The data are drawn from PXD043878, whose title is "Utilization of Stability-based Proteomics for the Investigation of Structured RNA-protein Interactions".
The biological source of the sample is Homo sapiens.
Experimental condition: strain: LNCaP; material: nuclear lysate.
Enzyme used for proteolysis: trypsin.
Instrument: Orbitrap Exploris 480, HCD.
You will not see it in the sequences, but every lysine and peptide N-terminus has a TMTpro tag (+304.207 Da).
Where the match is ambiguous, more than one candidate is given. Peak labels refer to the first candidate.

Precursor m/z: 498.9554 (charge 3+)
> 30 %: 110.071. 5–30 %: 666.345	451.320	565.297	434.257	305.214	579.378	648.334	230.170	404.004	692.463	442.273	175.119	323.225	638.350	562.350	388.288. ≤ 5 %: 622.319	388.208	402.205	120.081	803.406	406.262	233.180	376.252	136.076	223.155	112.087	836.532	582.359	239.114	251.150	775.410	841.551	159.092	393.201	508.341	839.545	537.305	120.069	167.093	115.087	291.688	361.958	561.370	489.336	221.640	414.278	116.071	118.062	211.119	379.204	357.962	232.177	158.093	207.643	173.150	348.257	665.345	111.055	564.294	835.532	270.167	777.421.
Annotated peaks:
y1 +K 451.320
y2 +Q 579.378
y3 +L 692.463
b1 +E 434.257
b2 +M 565.297
b3 +T 666.345
b4 +H 803.406
b4++ 402.205
y2-H2O 561.370
y2-NH3 562.350
b3-H2O 648.334
b4-H2O++ 393.201
a1 406.262
a2 537.305
a3 638.350
a4 775.410
int. TH-CO 211.119
int. HL-CO 223.155
int. TH 239.114
int. HL 251.150
immonium H 110.071
intact tag 305.214
Best match: EMTHLQK
Conf.: 99%
PTMs: only the fixed ones
Molecular formula: C53[13C]14H113N13[15N]4O18S
Intensity explained: 69%
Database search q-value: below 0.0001
Protein: Structural maintenance of chromosomes protein 1A (SMC1A, Q14683)
Location: 904-910